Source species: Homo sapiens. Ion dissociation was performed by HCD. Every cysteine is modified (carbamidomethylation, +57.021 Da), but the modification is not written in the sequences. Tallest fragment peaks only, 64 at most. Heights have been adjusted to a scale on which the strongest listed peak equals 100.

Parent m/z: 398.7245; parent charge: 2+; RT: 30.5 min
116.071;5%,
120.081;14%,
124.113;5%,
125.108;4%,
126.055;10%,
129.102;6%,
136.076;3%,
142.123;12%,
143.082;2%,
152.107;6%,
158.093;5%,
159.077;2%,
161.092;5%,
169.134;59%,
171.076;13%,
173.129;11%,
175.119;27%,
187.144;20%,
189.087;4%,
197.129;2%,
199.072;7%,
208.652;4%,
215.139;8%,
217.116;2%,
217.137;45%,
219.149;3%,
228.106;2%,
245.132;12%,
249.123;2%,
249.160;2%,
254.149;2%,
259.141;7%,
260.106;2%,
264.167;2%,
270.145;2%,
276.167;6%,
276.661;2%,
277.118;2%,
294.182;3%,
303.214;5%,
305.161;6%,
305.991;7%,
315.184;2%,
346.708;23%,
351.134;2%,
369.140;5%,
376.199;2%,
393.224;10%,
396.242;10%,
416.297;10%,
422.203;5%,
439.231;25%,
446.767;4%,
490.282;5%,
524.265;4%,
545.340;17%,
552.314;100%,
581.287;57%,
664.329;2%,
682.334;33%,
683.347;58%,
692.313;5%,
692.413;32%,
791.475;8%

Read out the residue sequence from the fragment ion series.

The precursor at m/z 398.7245, charge 2+, has a neutral mass of 795.434 Da.

Beginning at water plus a proton (19.018), read the y ions from the C-terminus:
y1 175.119: +156.101 = R
y2 276.167: +101.048 = T
y3 439.231: +163.064 = Y
y4 552.314: +113.083 = L/I
Last y -> MH+ (whole peptide): 244.13 = possibly F + P, or L/I + M

Sequence with mass gaps: (244.13 Da)LYTR. L is written for L/I.

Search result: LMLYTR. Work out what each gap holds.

244.13 = LM (calculated 244.125)
The whole peptide comes to 795.431 Da, against 795.434 measured.

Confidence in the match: 0.99
Marked peaks:
136.08	Y immonium
158.09	y1-17
175.12	y1
217.14	a2
245.13	b2
259.14	y2-17
276.17	y2
276.66	y4^2+
422.20	y3-17
439.23	y3
552.31	y4